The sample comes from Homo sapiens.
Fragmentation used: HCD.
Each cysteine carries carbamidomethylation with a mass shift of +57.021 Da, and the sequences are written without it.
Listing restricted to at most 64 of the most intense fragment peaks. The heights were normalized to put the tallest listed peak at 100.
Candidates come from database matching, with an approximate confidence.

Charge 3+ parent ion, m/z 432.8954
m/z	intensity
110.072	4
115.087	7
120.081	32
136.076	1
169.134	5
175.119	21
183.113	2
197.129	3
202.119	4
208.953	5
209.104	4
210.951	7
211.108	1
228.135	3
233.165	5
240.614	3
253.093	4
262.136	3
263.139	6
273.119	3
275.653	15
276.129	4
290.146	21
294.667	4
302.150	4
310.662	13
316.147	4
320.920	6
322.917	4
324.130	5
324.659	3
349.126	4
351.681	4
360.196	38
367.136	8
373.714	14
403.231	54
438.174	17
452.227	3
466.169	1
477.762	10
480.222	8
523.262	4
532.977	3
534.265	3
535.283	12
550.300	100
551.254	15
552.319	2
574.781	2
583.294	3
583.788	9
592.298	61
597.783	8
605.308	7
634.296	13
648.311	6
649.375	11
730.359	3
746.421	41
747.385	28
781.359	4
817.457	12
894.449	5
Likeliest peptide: INDHAPVFLDR
Match confidence: near certain
PTMs: none; Formula: C58H89N17O17; Monoisotopic mass: 1295.6622 Da; Error: +1.6 ppm; Explained intensity: 76%; Bonds covered: 10 of 10; Measured neutral mass: 1295.664 Da; Order not fixed by the main ion series: none
Peak identities:
* 550.300 = y4
* 592.298 = y10^2+
* 403.231 = y3
* 746.421 = y6
* 120.081 = immonium F
* 747.385 = b7
* 175.119 = y1
* 290.146 = y2
* 438.174 = internal NDHA
* 275.653 = y4^2+
* 551.254 = b5
* 373.714 = y6^2+
* 817.457 = y7
* 649.375 = y5
* 477.762 = y8^2+
* 583.788 = y10-17^2+
* 480.222 = b4
* 367.136 = internal NDH
* 648.311 = b6
* 894.449 = b8
* 324.130 = internal DHA
* 169.134 = internal PV-28
* 523.262 = a5
* 253.093 = internal DH
* 110.072 = immonium H
* 209.104 = internal HA
* 202.119 = y3^2+
* 316.147 = b6-17^2+
* 273.119 = y2-17
* 228.135 = b2
* 240.614 = b4^2+
* 324.659 = b6^2+
* 583.294 = y10-18^2+
* 452.227 = a4
* 197.129 = internal PV
* 730.359 = b7-17
* 211.108 = b2-17